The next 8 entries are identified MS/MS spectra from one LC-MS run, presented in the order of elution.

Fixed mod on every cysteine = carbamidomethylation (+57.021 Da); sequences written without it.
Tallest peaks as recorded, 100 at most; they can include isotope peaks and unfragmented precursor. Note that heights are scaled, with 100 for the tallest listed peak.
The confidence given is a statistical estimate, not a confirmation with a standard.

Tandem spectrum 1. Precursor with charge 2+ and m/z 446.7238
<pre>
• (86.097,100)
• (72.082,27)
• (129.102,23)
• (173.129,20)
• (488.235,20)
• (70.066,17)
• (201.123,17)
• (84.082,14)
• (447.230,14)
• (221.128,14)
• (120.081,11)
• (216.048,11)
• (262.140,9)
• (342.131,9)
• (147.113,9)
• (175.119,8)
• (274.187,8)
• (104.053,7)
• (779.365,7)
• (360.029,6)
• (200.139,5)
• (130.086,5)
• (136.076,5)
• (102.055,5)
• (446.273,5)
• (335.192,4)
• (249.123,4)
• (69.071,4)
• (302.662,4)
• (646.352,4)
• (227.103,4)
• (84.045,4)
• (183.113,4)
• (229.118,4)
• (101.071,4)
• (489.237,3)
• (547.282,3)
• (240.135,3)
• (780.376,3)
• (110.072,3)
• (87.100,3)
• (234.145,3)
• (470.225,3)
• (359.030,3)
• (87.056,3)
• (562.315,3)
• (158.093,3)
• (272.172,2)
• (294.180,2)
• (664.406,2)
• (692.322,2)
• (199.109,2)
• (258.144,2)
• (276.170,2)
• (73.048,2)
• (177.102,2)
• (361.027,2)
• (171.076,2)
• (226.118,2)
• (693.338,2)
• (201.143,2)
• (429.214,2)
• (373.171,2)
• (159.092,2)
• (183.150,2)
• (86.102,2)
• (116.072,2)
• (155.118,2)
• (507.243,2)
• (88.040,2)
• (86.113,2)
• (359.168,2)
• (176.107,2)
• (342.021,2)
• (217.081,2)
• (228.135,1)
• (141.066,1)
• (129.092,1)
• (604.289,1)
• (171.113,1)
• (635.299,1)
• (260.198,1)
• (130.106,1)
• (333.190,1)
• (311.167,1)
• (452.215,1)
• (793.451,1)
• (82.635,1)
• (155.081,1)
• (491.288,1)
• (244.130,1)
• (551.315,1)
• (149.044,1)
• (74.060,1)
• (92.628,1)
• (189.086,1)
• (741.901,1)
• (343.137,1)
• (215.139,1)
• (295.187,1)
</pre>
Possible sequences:
#1 ISGFPEDK (99%)
Measured neutral mass: 891.433 Da | Stretches of unproven order: P5-E6
Assignments: [(70.066, "imm P"), (84.045, "imm E-H2O"), (84.082, "imm K-NH3"), (86.097, "imm L/I"), (88.040, "imm D"), (102.055, "imm E"), (120.081, "imm F"), (129.102, "y(1)-H2O"), (130.086, "y(1)-NH3"), (130.106, "y(1)-H2O M+1"), (147.113, "y(1)"), (173.129, "a(2)"), (183.113, "b(2)-H2O"), (199.109, "internal PE-CO"), (201.123, "b(2)"), (227.103, "internal PE"), (240.135, "b(3)-H2O"), (244.130, "y(2)-H2O"), (258.144, "b(3)"), (262.140, "y(2)"), (342.131, "internal PED"), (343.137, "internal PED M+1"), (373.171, "y(3)-H2O"), (470.225, "y(4)-H2O"), (488.235, "y(4)"), (489.237, "y(4) M+1"), (635.299, "y(5)"), (692.322, "y(6)"), (779.365, "y(7)")]

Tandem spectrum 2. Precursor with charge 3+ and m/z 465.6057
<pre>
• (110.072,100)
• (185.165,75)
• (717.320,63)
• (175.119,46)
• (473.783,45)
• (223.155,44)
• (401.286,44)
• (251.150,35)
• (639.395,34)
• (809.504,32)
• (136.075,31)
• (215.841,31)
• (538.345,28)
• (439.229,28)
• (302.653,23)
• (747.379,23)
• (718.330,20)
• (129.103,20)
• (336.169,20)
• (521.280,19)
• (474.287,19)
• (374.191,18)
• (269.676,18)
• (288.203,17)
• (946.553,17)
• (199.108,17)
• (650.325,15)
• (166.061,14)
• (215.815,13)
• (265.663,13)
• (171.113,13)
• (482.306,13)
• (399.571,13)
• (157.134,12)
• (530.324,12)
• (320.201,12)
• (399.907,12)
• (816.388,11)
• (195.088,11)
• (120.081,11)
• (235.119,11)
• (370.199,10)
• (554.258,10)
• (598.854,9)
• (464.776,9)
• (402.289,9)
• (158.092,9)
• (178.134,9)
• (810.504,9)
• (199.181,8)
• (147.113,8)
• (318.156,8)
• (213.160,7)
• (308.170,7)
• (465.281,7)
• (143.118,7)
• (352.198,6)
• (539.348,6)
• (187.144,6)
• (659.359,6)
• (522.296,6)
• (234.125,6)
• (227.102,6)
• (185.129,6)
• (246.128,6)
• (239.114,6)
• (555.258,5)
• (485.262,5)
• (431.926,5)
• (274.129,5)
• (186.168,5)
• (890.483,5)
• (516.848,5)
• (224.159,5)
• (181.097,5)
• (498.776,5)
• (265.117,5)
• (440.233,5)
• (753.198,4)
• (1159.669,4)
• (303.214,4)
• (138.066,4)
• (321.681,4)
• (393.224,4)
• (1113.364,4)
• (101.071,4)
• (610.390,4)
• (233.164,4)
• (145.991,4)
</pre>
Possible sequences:
#1 TPHIHGITHLIR (99%)
Measured neutral mass: 1393.795 Da | Stretches of unproven order: G6-I7
Assignments: [(110.072, "imm H"), (158.092, "y(1)-NH3"), (171.113, "a(2)"), (175.119, "y(1)"), (181.097, "b(2)-H2O"), (199.108, "b(2)"), (269.676, "y(4)^2"), (288.203, "y(2)"), (308.170, "a(3)"), (318.156, "b(3)-H2O"), (320.201, "y(5)^2"), (336.169, "b(3)"), (352.198, "internal ITH"), (399.571, "y(10)^3"), (399.907, "y(10)^3 M+1"), (401.286, "y(3)"), (402.289, "y(3) M+1"), (431.926, "y(11)^3"), (465.281, "internal ITHL"), (473.783, "y(8)^2"), (474.287, "y(8)^2 M+1"), (485.262, "internal PHIH"), (530.324, "y(9)^2"), (538.345, "y(4)"), (539.348, "y(4) M+1"), (598.854, "y(10)^2"), (639.395, "y(5)"), (809.504, "y(7)"), (810.504, "y(7) M+1"), (946.553, "y(8)")]

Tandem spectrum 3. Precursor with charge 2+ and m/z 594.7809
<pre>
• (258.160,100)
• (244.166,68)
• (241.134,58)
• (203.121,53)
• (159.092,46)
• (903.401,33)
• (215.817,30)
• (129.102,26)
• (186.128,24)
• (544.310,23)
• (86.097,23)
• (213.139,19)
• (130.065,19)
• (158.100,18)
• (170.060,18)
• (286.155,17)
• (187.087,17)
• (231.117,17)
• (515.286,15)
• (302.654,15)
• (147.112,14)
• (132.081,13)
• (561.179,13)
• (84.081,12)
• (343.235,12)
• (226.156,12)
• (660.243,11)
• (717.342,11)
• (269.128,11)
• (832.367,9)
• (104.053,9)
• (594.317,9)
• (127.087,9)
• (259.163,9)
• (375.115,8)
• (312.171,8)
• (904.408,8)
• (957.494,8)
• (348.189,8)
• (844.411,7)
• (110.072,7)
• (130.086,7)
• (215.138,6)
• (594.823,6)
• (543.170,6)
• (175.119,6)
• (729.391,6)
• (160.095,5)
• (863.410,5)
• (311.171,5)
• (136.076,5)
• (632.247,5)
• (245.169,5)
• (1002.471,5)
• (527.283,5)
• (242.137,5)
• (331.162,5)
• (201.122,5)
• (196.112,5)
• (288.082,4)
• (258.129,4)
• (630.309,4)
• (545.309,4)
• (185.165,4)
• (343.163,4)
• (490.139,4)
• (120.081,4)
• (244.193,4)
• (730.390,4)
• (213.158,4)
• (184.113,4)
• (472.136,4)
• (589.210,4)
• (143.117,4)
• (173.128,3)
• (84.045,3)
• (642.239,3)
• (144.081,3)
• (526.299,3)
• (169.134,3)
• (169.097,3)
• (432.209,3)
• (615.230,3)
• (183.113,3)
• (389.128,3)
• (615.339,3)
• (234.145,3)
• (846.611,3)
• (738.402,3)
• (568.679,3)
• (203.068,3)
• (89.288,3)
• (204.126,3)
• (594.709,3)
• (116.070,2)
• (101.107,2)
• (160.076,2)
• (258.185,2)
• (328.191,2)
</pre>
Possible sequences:
#1 WVADSDGDVPK (99%)
Measured neutral mass: 1187.547 Da | Stretches of unproven order: G7-D8
Assignments: [(84.081, "imm K-NH3"), (101.107, "imm K"), (129.102, "y(1)-H2O"), (130.086, "y(1)-NH3"), (147.112, "y(1)"), (159.092, "imm W"), (160.095, "imm W M+1"), (226.156, "y(2)-H2O"), (244.166, "y(2)"), (245.169, "y(2) M+1"), (258.160, "a(2)"), (259.163, "a(2) M+1"), (286.155, "b(2)"), (288.082, "internal DGD"), (343.235, "y(3)"), (375.115, "internal DSDG"), (389.128, "internal ADSD"), (515.286, "y(5)"), (630.309, "y(6)"), (717.342, "y(7)"), (832.367, "y(8)"), (903.401, "y(9)"), (904.408, "y(9) M+1"), (1002.471, "y(10)")]
Apparently also in the isolation window: MVLDNAPVNSK, charge 2, m/z 594.31; its peaks: b(2) 231.117, y(2) 234.145, y(3) 348.189, y(5) 544.310, y(7) 729.391, y(8) 844.411, y(9) 957.494

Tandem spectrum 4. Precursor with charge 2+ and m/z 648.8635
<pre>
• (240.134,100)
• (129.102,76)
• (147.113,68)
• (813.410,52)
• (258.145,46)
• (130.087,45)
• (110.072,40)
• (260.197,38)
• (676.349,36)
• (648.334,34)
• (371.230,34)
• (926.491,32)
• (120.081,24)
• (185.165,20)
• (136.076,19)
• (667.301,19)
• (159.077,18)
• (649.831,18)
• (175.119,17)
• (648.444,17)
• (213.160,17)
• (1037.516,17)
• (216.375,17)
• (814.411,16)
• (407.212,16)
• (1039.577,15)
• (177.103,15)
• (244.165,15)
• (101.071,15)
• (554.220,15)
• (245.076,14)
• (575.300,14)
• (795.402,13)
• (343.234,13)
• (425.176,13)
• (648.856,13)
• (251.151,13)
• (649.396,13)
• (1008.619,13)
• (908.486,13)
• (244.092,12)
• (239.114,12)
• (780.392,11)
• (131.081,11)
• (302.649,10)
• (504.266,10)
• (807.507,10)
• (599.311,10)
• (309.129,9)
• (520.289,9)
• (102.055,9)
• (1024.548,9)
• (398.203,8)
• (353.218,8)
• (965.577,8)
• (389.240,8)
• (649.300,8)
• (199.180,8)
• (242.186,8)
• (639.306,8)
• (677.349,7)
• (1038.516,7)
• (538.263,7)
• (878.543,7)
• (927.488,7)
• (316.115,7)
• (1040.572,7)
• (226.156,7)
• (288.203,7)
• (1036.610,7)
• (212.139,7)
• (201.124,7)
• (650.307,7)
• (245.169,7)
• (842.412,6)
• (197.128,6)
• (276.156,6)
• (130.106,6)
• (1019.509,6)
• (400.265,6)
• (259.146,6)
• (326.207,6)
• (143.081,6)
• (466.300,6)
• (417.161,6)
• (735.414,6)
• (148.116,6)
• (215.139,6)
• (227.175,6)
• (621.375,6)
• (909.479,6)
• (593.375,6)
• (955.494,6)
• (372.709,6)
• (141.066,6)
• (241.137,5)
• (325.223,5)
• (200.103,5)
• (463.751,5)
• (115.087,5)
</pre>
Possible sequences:
#1 GTVLLHTADELK (99%)
Measured neutral mass: 1295.712 Da | Stretches of unproven order: G1-T2
Assignments: [(102.055, "imm E"), (110.072, "imm H"), (129.102, "y(1)-H2O"), (130.087, "y(1)-NH3"), (130.106, "y(1)-H2O M+1"), (131.081, "a(2)"), (141.066, "b(2)-H2O"), (147.113, "y(1)"), (148.116, "y(1) M+1"), (159.077, "b(2)"), (185.165, "internal VL-CO"), (199.180, "internal LL-CO"), (201.124, "internal TV"), (213.160, "internal VL"), (227.175, "internal LL"), (239.114, "internal HT"), (240.134, "b(3)-H2O"), (241.137, "b(3)-H2O M+1"), (242.186, "y(2)-H2O"), (245.076, "internal DE"), (251.151, "internal LH"), (258.145, "b(3)"), (259.146, "b(3) M+1"), (260.197, "y(2)"), (316.115, "internal ADE"), (343.234, "a(4)"), (353.218, "b(4)-H2O"), (371.230, "b(4)"), (389.240, "y(3)"), (398.203, "y(7)-H2O^2"), (407.212, "y(7)^2"), (417.161, "internal TADE"), (425.176, "internal HTAD"), (463.751, "y(8)^2"), (466.300, "b(5)-H2O"), (504.266, "y(4)"), (520.289, "y(9)^2"), (575.300, "y(5)"), (593.375, "a(6)"), (621.375, "b(6)"), (676.349, "y(6)"), (677.349, "y(6) M+1"), (795.402, "y(7)-H2O"), (813.410, "y(7)"), (814.411, "y(7) M+1"), (908.486, "b(9)"), (926.491, "y(8)"), (927.488, "y(8) M+1"), (1019.509, "b(10)-H2O"), (1037.516, "b(10)"), (1038.516, "b(10) M+1"), (1039.577, "y(9)"), (1040.572, "y(9) M+1")]

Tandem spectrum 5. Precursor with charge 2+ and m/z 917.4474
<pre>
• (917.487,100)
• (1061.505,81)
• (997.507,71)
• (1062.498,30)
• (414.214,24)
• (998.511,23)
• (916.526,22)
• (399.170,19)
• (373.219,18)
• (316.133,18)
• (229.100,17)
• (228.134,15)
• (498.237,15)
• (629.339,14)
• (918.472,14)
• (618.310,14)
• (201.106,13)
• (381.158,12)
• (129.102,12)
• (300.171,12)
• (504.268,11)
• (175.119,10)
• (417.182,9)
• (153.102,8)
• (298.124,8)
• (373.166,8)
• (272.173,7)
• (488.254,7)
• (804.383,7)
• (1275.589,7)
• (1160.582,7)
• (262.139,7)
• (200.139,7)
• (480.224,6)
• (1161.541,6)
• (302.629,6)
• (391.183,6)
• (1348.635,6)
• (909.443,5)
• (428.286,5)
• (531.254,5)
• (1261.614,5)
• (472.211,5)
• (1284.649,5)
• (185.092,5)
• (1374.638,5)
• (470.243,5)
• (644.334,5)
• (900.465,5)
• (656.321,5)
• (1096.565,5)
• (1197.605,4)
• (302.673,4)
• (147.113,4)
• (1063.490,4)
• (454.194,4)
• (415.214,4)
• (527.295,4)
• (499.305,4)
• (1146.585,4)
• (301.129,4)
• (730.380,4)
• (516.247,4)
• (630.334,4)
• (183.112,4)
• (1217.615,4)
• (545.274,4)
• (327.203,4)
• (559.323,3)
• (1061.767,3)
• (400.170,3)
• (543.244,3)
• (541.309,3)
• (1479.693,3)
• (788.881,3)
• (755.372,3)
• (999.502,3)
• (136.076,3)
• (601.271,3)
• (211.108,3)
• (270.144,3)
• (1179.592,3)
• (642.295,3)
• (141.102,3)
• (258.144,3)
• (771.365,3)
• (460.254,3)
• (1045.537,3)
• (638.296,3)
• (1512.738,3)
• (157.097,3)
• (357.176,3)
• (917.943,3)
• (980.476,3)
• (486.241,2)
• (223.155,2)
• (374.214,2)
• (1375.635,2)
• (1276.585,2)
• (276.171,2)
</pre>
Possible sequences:
#1 SPFKVNVSSEDVGDPTR (90%)
Measured neutral mass: 1832.880 Da | Stretches of unproven order: S1-P2, F3-K4, V7-D11
Assignments: [(157.097, "a(2)"), (175.119, "y(1)"), (185.092, "b(2)"), (276.171, "y(2)"), (373.219, "y(3)"), (460.254, "b(4)"), (470.243, "y(4)-H2O"), (488.254, "y(4)"), (541.309, "b(5)-H2O"), (545.274, "y(5)"), (559.323, "b(5)"), (638.296, "y(12)^2"), (644.334, "y(6)"), (771.365, "b(15)-NH3^2"), (1161.541, "y(11)"), (1275.589, "y(12)"), (1276.585, "y(12) M+1"), (1374.638, "y(13)"), (1375.635, "y(13) M+1")]
Apparently also in the isolation window: SGIPMSTVPSM(+15.99)TPGTAQR, charge 2, m/z 917.45; its peaks: b(3) 258.144, y(3) 374.214, b(5) 486.241, y(6) 629.339, y(10) 1061.505, y(12) 1261.614, y(14) 1479.693

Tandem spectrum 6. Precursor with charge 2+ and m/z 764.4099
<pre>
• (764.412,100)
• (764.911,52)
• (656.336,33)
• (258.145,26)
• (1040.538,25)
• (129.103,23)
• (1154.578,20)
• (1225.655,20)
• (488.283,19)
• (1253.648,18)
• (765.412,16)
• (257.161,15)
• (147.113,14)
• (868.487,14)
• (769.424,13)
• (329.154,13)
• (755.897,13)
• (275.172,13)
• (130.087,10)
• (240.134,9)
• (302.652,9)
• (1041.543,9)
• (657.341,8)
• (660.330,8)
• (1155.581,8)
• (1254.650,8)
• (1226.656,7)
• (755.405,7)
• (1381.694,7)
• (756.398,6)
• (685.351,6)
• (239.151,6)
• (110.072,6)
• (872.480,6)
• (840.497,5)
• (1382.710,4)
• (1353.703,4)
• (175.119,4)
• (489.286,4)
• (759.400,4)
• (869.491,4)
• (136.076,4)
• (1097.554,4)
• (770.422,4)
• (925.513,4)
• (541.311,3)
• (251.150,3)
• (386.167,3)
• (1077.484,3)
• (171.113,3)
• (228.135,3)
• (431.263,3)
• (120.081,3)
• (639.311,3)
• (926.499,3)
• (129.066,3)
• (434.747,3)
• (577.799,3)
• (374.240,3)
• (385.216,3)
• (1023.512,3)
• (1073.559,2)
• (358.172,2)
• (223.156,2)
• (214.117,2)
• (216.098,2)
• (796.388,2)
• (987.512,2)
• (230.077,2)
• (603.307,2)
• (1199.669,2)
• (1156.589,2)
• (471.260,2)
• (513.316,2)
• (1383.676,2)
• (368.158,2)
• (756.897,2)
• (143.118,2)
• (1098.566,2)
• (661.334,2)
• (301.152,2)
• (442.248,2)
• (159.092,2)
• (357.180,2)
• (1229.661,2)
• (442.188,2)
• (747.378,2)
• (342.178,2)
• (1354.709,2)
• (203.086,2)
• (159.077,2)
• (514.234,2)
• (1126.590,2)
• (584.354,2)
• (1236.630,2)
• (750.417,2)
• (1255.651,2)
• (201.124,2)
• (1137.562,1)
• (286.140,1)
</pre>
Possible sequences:
#1 RGDIVDIVGDGGVQK (99%)
Measured neutral mass: 1526.805 Da | Stretches of unproven order: R1-D3
Assignments: [(129.103, "y(1)-H2O"), (130.087, "y(1)-NH3"), (147.113, "y(1)"), (214.117, "internal GGV"), (228.135, "internal VQ"), (230.077, "internal GDG"), (257.161, "y(2)-H2O"), (258.145, "y(2)-NH3"), (275.172, "y(2)"), (286.140, "internal GDI"), (329.154, "b(3)"), (342.178, "internal GGVQ"), (374.240, "y(3)"), (385.216, "b(7)^2"), (431.263, "y(4)"), (434.747, "b(8)^2"), (442.248, "b(4)"), (471.260, "y(5)-NH3"), (488.283, "y(5)"), (489.286, "y(5) M+1"), (513.316, "a(5)"), (541.311, "b(5)"), (577.799, "b(12)^2"), (603.307, "y(6)"), (639.311, "b(6)-NH3"), (656.336, "b(6)"), (657.341, "b(6) M+1"), (660.330, "y(7)"), (661.334, "y(7) M+1"), (755.405, "precursor-H2O^2"), (755.897, "precursor-NH3^2"), (756.398, "precursor-NH3^2 M+1"), (756.897, "precursor-NH3^2 M+2"), (759.400, "y(8)"), (764.412, "precursor^2"), (764.911, "precursor^2 M+1"), (765.412, "precursor^2 M+2"), (769.424, "b(7)"), (770.422, "b(7) M+1"), (840.497, "a(8)"), (868.487, "b(8)"), (869.491, "b(8) M+1"), (872.480, "y(9)"), (925.513, "b(9)"), (987.512, "y(10)"), (1023.512, "b(10)-NH3"), (1040.538, "b(10)"), (1041.543, "b(10) M+1"), (1097.554, "b(11)"), (1098.566, "b(11) M+1"), (1126.590, "a(12)"), (1137.562, "b(12)-NH3"), (1154.578, "b(12)"), (1155.581, "b(12) M+1"), (1156.589, "b(12) M+2"), (1199.669, "y(12)"), (1225.655, "a(13)"), (1226.656, "a(13) M+1"), (1236.630, "b(13)-NH3"), (1253.648, "b(13)"), (1254.650, "b(13) M+1"), (1255.651, "b(13) M+2"), (1353.703, "y(14)-H2O"), (1354.709, "y(14)-H2O M+1"), (1381.694, "b(14)")]

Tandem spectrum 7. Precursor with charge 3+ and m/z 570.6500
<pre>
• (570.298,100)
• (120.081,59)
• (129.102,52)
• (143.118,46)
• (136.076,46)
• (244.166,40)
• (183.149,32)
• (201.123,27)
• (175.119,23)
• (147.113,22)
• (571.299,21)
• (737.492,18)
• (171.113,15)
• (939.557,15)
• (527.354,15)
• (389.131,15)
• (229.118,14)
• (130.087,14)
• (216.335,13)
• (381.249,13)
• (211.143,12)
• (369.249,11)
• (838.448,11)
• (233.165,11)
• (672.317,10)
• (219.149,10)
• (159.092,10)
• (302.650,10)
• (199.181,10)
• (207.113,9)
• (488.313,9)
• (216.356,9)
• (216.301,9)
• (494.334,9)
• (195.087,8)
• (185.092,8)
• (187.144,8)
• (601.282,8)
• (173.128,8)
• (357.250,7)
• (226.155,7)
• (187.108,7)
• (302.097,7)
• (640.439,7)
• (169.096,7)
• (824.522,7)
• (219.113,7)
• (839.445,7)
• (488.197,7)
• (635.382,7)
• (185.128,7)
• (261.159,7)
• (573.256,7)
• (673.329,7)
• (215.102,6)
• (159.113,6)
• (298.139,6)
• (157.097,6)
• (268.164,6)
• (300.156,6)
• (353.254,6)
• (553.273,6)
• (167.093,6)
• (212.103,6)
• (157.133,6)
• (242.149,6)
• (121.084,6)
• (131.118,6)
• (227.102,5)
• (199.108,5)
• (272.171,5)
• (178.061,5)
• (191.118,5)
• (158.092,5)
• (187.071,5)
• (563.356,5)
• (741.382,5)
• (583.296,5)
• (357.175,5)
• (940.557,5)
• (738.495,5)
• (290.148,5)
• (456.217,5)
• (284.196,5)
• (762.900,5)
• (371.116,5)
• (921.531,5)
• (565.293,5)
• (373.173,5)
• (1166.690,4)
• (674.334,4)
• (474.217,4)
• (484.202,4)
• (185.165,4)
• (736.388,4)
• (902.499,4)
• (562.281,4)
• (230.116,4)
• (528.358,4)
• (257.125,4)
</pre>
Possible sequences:
#1 VSGEDIAVDSPIGLLPK (99%)
Measured neutral mass: 1708.928 Da | Stretches of unproven order: V1-S2, G3-E4, G13-L14
Assignments: [(129.102, "y(1)-H2O"), (130.087, "y(1)-NH3"), (147.113, "y(1)"), (159.113, "a(2)"), (169.096, "b(2)-H2O"), (187.108, "b(2)"), (226.155, "y(2)-H2O"), (244.166, "y(2)"), (268.164, "internal PIG"), (284.196, "internal IAV"), (300.156, "internal DIA"), (302.097, "internal GED"), (357.250, "y(3)"), (369.249, "y(7)^2"), (373.173, "b(4)"), (381.249, "internal PIGL"), (389.131, "internal SGED"), (488.197, "b(5)"), (494.334, "internal PIGLL"), (527.354, "y(5)"), (528.358, "y(5) M+1"), (601.282, "b(6)"), (640.439, "y(6)"), (672.317, "b(7)"), (737.492, "y(7)"), (738.495, "y(7) M+1"), (824.522, "y(8)"), (921.531, "y(9)-H2O"), (939.557, "y(9)"), (940.557, "y(9) M+1")]

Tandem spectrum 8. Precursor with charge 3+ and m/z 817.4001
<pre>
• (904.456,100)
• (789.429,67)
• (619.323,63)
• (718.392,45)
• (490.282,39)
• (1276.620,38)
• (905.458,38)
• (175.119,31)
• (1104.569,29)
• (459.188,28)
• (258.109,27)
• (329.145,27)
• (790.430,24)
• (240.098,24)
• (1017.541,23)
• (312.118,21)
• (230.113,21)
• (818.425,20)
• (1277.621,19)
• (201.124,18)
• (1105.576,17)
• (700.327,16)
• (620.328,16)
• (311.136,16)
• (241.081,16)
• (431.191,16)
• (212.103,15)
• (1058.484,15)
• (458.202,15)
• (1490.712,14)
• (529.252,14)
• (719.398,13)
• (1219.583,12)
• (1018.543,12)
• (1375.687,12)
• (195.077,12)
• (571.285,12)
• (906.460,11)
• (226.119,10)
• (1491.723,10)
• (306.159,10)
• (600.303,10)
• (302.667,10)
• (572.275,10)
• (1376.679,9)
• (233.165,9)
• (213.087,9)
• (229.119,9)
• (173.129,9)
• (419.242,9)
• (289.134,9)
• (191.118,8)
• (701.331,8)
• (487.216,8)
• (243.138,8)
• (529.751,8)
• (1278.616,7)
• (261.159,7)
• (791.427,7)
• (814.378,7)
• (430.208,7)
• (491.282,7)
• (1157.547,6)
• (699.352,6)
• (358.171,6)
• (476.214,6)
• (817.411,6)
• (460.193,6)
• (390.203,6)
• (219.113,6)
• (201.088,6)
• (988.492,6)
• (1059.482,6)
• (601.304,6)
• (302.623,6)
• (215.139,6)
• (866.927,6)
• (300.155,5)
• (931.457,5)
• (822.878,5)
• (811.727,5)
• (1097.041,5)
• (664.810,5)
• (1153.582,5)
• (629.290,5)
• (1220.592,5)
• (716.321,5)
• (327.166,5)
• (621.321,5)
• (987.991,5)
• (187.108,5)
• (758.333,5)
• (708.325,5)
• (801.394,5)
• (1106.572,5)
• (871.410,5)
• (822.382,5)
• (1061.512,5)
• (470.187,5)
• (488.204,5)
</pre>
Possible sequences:
#1 QEAFLENKDVGDSLDAVEALMR (99%)
Measured neutral mass: 2449.178 Da | Stretches of unproven order: Q1-E2, N7-K8, G11-D12
Assignments: [(173.129, "internal SL-CO"), (175.119, "y(1)"), (191.118, "internal AF-CO"), (201.088, "internal EA"), (201.124, "internal SL"), (219.113, "internal AF"), (229.119, "internal LD"), (230.113, "a(2)"), (233.165, "internal FL-CO"), (240.098, "b(2)-H2O"), (241.081, "b(2)-NH3"), (258.109, "b(2)"), (261.159, "internal FL"), (289.134, "y(2)-NH3"), (300.155, "internal LDA"), (306.159, "y(2)"), (311.136, "b(3)-H2O"), (312.118, "b(3)-NH3"), (329.145, "b(3)"), (358.171, "internal NKD"), (390.203, "internal FLE"), (419.242, "y(3)"), (458.202, "b(4)-H2O"), (459.188, "b(4)-NH3"), (460.193, "b(4)-NH3 M+1"), (476.214, "b(4)"), (487.216, "internal ENKD"), (490.282, "y(4)"), (491.282, "y(4) M+1"), (529.252, "b(9)-H2O^2"), (529.751, "b(9)-H2O^2 M+1"), (571.285, "b(5)-H2O"), (572.275, "b(5)-NH3"), (619.323, "y(5)"), (620.328, "y(5) M+1"), (664.810, "b(12)-H2O^2"), (700.327, "b(6)-H2O"), (701.331, "b(6)-H2O M+1"), (708.325, "b(13)-H2O^2"), (718.392, "y(6)"), (719.398, "y(6) M+1"), (789.429, "y(7)"), (790.430, "y(7) M+1"), (791.427, "y(7) M+2"), (801.394, "y(15)-NH3^2"), (814.378, "b(7)-H2O"), (822.382, "b(15)-H2O^2"), (822.878, "b(15)-NH3^2"), (866.927, "y(16)^2"), (904.456, "y(8)"), (905.458, "y(8) M+1"), (906.460, "y(8) M+2"), (931.457, "y(17)^2"), (987.991, "y(18)^2"), (988.492, "y(18)^2 M+1"), (1017.541, "y(9)"), (1018.543, "y(9) M+1"), (1058.484, "b(9)-NH3"), (1059.482, "b(9)-NH3 M+1"), (1097.041, "y(20)^2"), (1104.569, "y(10)"), (1105.576, "y(10) M+1"), (1106.572, "y(10) M+2"), (1157.547, "b(10)-NH3"), (1276.620, "y(12)"), (1277.621, "y(12) M+1"), (1278.616, "y(12) M+2"), (1375.687, "y(13)"), (1376.679, "y(13) M+1"), (1490.712, "y(14)"), (1491.723, "y(14) M+1")]

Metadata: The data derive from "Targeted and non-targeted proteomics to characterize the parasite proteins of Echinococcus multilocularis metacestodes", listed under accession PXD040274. The sample is from Echinococcus multilocularis. The sample: material: metacestode vesicle tissue; method: nanoLC C18, Q Exactive, data-dependent label-free. The digest was prepared with trypsin. Which fragmentation method? HCD.